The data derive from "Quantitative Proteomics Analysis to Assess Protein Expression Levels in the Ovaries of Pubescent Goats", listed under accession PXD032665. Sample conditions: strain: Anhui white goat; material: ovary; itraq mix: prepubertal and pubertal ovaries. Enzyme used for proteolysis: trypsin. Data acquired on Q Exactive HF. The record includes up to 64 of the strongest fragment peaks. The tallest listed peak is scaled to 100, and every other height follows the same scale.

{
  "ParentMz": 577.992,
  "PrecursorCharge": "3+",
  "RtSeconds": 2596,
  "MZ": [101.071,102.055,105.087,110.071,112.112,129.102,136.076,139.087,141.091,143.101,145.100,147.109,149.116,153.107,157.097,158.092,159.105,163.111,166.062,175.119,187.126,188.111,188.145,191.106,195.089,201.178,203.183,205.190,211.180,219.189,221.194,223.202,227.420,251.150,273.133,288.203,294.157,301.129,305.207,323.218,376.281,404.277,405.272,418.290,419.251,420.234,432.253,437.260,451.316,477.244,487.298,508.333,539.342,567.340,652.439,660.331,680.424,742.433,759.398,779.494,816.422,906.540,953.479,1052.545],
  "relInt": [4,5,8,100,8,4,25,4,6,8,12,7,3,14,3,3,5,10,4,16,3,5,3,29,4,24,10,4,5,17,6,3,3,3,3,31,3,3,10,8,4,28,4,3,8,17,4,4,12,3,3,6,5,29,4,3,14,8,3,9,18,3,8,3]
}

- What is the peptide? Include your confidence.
  (+304.21)-VYIVHGVQEDLR
Assignment confidence: 99%

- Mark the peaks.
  {"y1 +R": 175.119, "y2 +L": 288.203, "y5 +QED": 660.331, "y6 +V": 759.398, "y7 +G": 816.422, "y8 +H": 953.479, "y8^2": 477.244, "y9 +V": 1052.545, "b1 +(+304.21)-V": 404.277, "b2 +Y": 567.340, "b3 +I": 680.424, "b4 +V": 779.494, "b6^2 +HG": 487.298, "y1-NH3": 158.092, "a1": 376.281, "a2": 539.342, "a3": 652.439, "internal GV-CO": 129.102, "internal GV": 157.097, "internal HG": 195.089, "internal VHG": 294.157, "Q immonium": 101.071, "E immonium": 102.055, "H immonium": 110.071, "Y immonium": 136.076}

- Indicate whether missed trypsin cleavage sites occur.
  None.